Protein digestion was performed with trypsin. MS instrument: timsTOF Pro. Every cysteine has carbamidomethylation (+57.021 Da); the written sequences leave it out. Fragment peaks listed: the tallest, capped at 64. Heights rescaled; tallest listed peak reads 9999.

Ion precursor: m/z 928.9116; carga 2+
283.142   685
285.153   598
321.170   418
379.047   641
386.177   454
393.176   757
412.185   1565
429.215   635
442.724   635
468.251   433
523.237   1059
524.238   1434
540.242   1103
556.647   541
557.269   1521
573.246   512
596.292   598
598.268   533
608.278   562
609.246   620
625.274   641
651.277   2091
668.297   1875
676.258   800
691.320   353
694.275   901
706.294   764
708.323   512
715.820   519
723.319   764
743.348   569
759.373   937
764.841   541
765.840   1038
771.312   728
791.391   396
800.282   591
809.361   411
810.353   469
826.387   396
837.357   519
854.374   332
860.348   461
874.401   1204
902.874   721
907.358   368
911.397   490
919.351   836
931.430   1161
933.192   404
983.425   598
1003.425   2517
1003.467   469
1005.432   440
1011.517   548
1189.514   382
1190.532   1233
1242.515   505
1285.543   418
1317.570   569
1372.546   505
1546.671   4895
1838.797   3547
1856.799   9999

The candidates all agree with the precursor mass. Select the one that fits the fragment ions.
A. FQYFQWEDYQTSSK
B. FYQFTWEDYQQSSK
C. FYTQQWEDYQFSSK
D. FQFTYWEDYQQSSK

Result: C, FYTQQWEDYQFSSK. b and y ions matched to peaks: 0 for A, 1 for B, 13 for C and 0 for D.

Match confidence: high, 99%
Fragment ions: [(283.142, "a2"), (393.176, "int. YTQ"), (412.185, "b3"), (468.251, "y4"), (540.242, "b4"), (651.277, "b5-NH3"), (668.297, "b5"), (723.319, "y11²⁺"), (759.373, "y6"), (764.841, "y12-H2O²⁺"), (826.387, "a6"), (837.357, "b6-NH3"), (854.374, "b6"), (874.401, "y7"), (983.425, "b7"), (1003.425, "y8"), (1189.514, "y9"), (1317.570, "y10"), (1372.546, "b10-NH3"), (1546.671, "y12"), (1856.799, "precursor")]